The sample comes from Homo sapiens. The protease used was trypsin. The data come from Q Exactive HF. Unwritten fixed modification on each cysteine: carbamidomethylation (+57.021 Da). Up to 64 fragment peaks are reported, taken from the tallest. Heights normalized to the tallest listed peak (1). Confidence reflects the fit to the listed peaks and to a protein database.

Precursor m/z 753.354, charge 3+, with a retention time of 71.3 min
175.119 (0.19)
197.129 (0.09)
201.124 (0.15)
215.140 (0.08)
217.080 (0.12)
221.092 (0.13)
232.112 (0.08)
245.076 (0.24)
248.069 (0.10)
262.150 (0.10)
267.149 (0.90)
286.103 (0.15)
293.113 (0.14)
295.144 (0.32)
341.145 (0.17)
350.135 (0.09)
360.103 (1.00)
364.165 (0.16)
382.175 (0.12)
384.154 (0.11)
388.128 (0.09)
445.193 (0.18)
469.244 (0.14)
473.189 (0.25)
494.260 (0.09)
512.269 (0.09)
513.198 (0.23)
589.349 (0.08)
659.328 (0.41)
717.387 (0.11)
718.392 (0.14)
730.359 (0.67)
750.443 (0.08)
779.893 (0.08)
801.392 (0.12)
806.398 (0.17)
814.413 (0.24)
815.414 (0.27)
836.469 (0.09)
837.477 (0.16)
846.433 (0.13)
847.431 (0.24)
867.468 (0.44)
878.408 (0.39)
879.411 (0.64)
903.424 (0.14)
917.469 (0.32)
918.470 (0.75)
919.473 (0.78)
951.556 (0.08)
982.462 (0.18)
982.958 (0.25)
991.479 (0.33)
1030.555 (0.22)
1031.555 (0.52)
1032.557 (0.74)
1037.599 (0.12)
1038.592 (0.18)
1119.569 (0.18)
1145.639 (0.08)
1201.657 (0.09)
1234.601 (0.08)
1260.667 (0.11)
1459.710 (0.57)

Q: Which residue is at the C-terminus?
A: R, that is, arginine.

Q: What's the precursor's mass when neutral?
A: Evaluating 3 × (m/z − 1.00728) gives 2257.040 Da.

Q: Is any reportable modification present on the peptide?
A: No reportable modification.

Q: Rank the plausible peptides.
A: FFSASCVPGADKGQFPNLCR - 0.99

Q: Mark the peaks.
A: 175.119 (y1), 267.149 (a2), 295.144 (b2), 341.145 (internal PGAD), 364.165 (b3-H2O), 382.175 (b3), 659.328 (y5), 730.359 (y13(2+)), 779.893 (y14(2+)), 806.398 (y6), 903.424 (y16(2+)), 982.462 (y18(2+)), 982.958 (y18(2+) 13C), 991.479 (y8), 1119.569 (y9), 1234.601 (y10), 1459.710 (y13)

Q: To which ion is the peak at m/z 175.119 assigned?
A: The peak at m/z 175.119 is the ion y1, which here means the last residue (R), charge 1+.

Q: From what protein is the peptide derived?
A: Lactotransferrin (LTF, P02788), residues 171 to 190.

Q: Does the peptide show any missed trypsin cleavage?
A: Total missed: 1 (after K12).